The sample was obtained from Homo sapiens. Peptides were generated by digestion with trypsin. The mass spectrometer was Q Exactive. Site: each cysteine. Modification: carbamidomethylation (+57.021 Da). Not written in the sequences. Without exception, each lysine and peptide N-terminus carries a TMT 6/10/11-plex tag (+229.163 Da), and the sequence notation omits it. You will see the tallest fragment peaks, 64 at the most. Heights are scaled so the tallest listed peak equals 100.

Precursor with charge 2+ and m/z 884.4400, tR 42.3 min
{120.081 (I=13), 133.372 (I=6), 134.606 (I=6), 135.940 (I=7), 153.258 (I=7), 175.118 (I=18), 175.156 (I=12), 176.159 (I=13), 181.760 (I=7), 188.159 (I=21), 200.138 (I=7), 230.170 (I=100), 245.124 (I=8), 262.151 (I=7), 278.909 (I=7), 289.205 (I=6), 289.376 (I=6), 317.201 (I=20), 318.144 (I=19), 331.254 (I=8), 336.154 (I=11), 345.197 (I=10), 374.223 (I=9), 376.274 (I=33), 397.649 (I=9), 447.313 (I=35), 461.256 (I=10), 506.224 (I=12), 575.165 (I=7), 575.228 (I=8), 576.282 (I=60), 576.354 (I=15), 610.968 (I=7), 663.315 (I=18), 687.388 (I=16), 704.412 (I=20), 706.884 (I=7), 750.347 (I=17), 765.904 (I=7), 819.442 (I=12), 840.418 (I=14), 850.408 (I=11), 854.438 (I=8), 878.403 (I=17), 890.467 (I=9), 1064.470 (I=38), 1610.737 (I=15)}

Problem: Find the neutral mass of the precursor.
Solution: 1766.865 Da, obtained as 2 × (m/z − 1.00728).

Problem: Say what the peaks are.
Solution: 376.27 (y(1) +K), 447.31 (y(2) +A), 576.35 (y(3) +E), 704.41 (y(4) +Q), 819.44 (y(5) +D), 317.20 (b(1) +S), 374.22 (b(2) +G), 461.26 (b(3) +S), 576.28 (b(4) +D), 663.32 (b(5) +S), 750.35 (b(6) +S), 878.40 (b(7) +Q), 1064.47 (b(9) +AD), 687.39 (y(4)-NH3), 289.21 (a(1)), 850.41 (a(7)), 230.17 (tag ion)

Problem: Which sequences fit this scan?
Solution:
- SGSDSSQADQEAK [0.99]

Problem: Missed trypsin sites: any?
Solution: Missed sites: 0.

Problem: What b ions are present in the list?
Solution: b1, b2, b3, b4, b5, b6, b7 and b9.